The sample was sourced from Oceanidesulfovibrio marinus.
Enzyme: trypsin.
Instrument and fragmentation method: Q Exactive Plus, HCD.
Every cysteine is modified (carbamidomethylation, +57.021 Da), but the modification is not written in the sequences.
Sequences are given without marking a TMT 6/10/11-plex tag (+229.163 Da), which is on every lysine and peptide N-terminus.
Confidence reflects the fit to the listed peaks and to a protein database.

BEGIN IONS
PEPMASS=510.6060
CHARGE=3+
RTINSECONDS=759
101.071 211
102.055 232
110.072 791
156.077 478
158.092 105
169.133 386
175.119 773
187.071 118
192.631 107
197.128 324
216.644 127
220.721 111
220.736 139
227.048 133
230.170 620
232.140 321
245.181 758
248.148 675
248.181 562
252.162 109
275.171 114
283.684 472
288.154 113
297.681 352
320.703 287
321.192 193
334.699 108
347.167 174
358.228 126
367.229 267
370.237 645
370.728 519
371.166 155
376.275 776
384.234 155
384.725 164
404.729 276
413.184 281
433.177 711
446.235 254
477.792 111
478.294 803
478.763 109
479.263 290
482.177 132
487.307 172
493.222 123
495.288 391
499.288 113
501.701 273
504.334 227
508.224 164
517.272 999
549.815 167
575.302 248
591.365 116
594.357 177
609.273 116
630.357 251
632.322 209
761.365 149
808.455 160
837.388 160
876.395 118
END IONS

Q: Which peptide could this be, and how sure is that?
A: HQVVDLTHSQH (prob. 99%)

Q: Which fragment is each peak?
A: 156.077 is y1 | 371.166 is y3 | 508.224 is y4 | 609.273 is y5 | 837.388 is y7 | 367.229 is b1 | 495.288 is b2 | 248.148 is b2^2+ | 594.357 is b3 | 297.681 is b3^2+ | 808.455 is b5 | 404.729 is b5^2+ | 101.071 is Q immonium | 110.072 is H immonium | 230.170 is intact tag

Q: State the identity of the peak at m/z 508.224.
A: The peak at m/z 508.224 is y4: the last 4 residues (HSQH), charge 1+.

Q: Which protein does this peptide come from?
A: Fic family protein (E8L03_10890, A0ABX6NKT3), residues 293 to 303.

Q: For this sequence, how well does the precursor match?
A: The calculated m/z comes out at 510.6056, for an error of +0.8 ppm.